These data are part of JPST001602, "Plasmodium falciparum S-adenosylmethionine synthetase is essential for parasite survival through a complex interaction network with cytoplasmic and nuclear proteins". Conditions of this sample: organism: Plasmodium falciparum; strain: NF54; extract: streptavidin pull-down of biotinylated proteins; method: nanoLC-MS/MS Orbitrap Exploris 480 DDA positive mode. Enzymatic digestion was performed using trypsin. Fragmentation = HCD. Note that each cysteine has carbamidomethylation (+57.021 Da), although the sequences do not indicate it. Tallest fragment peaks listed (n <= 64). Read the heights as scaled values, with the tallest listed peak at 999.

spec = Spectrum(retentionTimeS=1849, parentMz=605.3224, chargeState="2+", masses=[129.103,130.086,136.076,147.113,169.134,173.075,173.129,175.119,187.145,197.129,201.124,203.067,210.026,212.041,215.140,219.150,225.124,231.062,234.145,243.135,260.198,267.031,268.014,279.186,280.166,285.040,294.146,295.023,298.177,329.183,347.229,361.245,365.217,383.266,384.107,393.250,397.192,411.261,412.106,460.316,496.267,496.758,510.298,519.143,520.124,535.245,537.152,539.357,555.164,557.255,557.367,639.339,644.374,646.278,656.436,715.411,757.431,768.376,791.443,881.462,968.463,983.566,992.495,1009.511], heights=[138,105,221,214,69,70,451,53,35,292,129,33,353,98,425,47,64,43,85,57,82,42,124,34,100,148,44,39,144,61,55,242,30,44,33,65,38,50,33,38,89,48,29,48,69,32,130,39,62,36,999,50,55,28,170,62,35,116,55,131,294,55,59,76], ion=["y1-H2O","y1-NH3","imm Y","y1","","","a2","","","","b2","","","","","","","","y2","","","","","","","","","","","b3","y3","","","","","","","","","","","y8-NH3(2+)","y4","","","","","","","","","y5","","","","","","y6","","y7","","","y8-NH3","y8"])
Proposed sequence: SLQLEEYLSK
P(correct): 0.99
Formula: C54H88N12O19
Theoretical neutral mass: 1208.6289 Da
Precursor error: +1.1 ppm
Share of listed intensity explained: 27%
Backbone bonds with an ion: 8 of 9
Order not shown by the fragments: S1-L2